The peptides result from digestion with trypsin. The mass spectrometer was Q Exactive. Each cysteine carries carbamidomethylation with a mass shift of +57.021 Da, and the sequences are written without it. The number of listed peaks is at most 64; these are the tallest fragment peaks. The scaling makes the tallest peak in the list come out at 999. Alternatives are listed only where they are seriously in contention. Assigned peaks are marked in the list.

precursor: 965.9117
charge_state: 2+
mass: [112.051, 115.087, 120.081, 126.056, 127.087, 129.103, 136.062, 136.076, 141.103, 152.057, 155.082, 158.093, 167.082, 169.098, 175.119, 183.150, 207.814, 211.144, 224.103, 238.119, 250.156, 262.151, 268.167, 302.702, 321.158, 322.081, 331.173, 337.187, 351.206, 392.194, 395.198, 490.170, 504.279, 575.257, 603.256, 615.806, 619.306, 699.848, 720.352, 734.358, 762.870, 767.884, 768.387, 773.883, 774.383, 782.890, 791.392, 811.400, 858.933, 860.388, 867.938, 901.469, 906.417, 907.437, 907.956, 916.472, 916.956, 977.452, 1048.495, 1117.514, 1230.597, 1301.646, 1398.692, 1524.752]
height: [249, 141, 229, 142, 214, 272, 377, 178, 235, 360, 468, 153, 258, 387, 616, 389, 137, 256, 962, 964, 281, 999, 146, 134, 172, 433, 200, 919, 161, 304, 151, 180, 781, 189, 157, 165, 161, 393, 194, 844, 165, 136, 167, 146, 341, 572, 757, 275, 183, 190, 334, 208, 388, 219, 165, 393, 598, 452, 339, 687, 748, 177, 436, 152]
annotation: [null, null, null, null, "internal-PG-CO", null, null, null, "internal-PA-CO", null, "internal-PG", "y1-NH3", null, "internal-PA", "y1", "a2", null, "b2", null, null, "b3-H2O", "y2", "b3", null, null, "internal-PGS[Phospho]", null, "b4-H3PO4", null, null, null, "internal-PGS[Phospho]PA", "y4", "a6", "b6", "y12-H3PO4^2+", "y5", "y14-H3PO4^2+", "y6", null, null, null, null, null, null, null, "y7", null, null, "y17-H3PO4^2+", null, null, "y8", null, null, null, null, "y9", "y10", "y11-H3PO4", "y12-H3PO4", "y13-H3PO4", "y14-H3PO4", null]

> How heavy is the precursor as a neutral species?
1929.809 Da, the result of (m/z minus 1.00728) times 2.

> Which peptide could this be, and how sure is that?
1) IPGS[Phospho]PALS[Phospho]AADATDLESR: 0.99